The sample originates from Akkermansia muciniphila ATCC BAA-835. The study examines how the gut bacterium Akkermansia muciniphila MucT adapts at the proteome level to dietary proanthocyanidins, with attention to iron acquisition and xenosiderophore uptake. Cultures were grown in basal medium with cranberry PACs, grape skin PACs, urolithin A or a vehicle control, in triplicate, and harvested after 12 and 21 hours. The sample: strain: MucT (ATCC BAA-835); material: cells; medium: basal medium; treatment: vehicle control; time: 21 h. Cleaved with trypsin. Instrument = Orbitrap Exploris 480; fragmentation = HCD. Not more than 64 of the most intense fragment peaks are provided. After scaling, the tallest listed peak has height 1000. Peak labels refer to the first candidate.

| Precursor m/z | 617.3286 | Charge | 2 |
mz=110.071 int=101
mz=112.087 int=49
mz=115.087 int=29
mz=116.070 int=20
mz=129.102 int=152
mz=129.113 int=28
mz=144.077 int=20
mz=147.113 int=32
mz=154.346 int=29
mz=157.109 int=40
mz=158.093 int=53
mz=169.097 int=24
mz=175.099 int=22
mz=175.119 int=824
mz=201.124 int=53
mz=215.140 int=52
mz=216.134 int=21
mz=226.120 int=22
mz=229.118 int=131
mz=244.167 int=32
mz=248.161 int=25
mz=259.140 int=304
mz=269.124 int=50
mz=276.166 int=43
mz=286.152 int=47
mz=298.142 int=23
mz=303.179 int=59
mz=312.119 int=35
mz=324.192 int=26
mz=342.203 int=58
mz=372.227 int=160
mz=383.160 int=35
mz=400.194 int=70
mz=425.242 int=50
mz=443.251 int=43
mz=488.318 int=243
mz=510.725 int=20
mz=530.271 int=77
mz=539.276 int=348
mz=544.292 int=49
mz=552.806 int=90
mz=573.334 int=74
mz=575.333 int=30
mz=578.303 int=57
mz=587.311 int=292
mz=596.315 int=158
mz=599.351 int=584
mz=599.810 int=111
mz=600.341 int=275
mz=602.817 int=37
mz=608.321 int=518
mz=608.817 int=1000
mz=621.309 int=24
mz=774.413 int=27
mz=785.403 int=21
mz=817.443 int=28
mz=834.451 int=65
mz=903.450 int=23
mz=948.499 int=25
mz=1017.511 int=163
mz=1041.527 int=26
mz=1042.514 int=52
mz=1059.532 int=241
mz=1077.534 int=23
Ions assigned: parent-17^2+ 608.82 | y1 175.12 | parent-18^2+ 608.32 | b9 1059.53 | b5 596.32 | y9^2+ 552.81 | b9^2+ 530.27 | b3 400.19 | y7 834.45 | b5-18 578.30 | y1-17 158.09 | b9-17 1042.51 | b2-17 269.12 | y9-17^2+ 544.29 | immonium R-17 112.09 | b2 286.15 | y1-18 157.11 | immonium R 129.11 | b9-18 1041.53 | y8 948.50 | y5-17 621.31
Proposed peptide: ERNPVGSYRR (99%)
Modified residues: none; Chemical formula: C51H84N20O16; Precursor mass error: +4.2 ppm; Explained intensity: 48%; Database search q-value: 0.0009; From protein: beta-galactosidase (Amuc_0824, B2UQC2); Position in protein: 156-165; Species: Akkermansia muciniphila